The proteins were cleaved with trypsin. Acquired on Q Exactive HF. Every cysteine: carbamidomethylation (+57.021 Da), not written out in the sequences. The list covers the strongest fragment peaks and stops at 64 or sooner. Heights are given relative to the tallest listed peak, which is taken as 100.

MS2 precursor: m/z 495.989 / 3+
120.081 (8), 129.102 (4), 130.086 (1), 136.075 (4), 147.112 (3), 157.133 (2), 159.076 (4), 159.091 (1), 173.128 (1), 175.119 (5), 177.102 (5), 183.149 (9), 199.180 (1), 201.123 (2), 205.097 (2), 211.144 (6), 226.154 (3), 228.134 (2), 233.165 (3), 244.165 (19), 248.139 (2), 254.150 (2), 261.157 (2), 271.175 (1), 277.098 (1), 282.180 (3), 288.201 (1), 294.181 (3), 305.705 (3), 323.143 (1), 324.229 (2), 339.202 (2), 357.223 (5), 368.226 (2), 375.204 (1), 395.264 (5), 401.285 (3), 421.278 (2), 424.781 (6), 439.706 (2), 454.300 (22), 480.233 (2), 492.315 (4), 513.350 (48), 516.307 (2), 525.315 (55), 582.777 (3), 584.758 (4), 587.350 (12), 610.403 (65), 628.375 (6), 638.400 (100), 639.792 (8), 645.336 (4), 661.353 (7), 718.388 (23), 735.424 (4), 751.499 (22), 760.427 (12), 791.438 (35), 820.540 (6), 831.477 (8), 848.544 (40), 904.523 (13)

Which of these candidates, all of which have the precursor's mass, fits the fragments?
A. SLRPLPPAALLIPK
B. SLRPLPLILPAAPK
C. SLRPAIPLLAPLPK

C - SLRPAIPLLAPLPK. Matching b and y ions: 4 for A, 4 for B and 11 for C.

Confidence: secure
Fragment ions: 129.102 = y1-H2O, 130.086 = y1-NH3, 147.112 = y1, 173.128 = a2, 183.149 = int(IP-CO), 201.123 = b2, 211.144 = int(IP), 226.154 = y2-H2O, 244.165 = y2, 282.180 = int(PAI), 324.229 = int(IPL), 357.223 = b3, 368.226 = b7^2+, 395.264 = int(AIPL), 424.781 = y8^2+, 454.300 = y4, 492.315 = int(PAIPL), 525.315 = b5, 610.403 = a6, 638.400 = b6, 751.499 = y7, 820.540 = a8, 848.544 = b8